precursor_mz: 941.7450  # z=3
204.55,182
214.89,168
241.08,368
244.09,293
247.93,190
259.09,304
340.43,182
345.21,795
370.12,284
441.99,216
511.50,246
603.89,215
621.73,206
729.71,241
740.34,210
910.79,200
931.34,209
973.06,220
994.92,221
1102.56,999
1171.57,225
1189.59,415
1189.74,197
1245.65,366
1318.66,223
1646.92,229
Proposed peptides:
- EEEEQTDETANETQSPTETDTLPTK, probability 60%
Neutral mass: 2822.213 Da
Fragment annotation: 241.08 b2-H2O | 244.09 internal NE | 259.09 b2 | 345.21 y3 | 370.12 b3-H2O | 1102.56 y10 | 1171.57 y11-H2O | 1189.59 y11

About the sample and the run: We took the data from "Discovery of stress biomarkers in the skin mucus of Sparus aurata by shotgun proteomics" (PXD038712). Organism: Sparus aurata. The sample: material: skin mucus; treatment: hypoxia. For digestion, trypsin was used. The experiment used Q Exactive as its mass spectrometer.